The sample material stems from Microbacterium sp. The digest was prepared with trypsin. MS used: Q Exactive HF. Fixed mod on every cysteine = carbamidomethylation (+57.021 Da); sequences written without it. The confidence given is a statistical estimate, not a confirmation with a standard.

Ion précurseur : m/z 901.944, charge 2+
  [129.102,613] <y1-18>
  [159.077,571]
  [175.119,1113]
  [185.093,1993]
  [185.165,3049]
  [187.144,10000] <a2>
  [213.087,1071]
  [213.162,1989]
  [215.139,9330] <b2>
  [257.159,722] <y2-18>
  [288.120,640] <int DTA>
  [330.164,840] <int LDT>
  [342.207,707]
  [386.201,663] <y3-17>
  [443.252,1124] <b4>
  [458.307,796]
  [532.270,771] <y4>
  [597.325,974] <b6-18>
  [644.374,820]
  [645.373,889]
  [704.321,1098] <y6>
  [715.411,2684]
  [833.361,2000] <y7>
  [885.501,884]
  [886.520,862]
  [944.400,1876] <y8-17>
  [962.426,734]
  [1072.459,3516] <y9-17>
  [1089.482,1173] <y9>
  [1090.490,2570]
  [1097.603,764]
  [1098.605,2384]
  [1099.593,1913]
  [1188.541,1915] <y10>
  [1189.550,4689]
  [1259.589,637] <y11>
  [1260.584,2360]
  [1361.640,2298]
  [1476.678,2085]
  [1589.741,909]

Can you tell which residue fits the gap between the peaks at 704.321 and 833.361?
With a residue mass of 129.043, glutamate (E) matches the gap of 129.040.

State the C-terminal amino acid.
Lysine, symbol K.

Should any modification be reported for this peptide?
No modification to report.

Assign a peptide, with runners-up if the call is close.
TLLDTAVQQEGDEQQK - 99%